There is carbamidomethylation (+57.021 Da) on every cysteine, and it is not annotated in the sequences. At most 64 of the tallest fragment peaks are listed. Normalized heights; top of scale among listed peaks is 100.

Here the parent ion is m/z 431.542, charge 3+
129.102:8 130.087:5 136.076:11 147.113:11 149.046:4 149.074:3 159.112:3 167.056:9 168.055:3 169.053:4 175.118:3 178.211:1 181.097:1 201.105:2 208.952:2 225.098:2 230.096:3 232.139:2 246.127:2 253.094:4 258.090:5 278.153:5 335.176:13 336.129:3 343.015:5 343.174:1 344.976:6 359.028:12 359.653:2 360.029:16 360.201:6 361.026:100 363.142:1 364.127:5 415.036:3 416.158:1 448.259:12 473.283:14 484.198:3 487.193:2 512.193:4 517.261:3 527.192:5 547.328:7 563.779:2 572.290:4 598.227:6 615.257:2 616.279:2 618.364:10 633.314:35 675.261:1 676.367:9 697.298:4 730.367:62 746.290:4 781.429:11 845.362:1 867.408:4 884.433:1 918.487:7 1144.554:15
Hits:
- MQDHYAVLGMK (0.99)
From protein: DnaJ homolog subfamily C member 2 (LOC113502036, A0A7E5WEU6)
Position in protein: 77-87
Species: Trichoplusia ni
Order taken from the database: M1-Q2
Peaks accounted for:
129.102 8 y1-18
130.087 5 y1-17
136.076 11 imm. Y
147.113 11 y1
149.046 4 ?
149.074 3 ?
159.112 3 ?
167.056 9 ?
168.055 3 ?
169.053 4 ?
175.118 3 ?
178.211 1 ?
181.097 1 ?
201.105 2 ?
208.952 2 ?
225.098 2 ?
230.096 3 ?
232.139 2 ?
246.127 2 ?
253.094 4 ?
258.090 5 ?
278.153 5 y2
335.176 13 y3
336.129 3 ?
343.015 5 ?
343.174 1 ?
344.976 6 ?
359.028 12 ?
359.653 2 ?
360.029 16 ?
360.201 6 ?
361.026 100 ?
363.142 1 ?
364.127 5 ?
415.036 3 ?
416.158 1 int. DHY
448.259 12 y4
473.283 14 ?
484.198 3 a4
487.193 2 int. DHYA
512.193 4 b4
517.261 3 y9^2
527.192 5 ?
547.328 7 y5
563.779 2 ?
572.290 4 y10-18^2
598.227 6 ?
615.257 2 ?
616.279 2 ?
618.364 10 y6
633.314 35 ?
675.261 1 b5
676.367 9 ?
697.298 4 ?
730.367 62 ?
746.290 4 b6
781.429 11 y7
845.362 1 b7
867.408 4 ?
884.433 1 ?
918.487 7 y8
1144.554 15 y10-17

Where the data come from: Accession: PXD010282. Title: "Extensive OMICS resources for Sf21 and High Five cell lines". Organisms in this study: Spodoptera frugiperda and Trichoplusia ni. Experimental condition: strain: High Five; material: cells; extract: tryptic peptides, high pH reversed-phase prefractionated; method: MaxQuant Andromeda peak list, HCD FTMS. Digestion: trypsin. Fragment peaks have been charge-reduced to 1+ wherever their charge could be determined.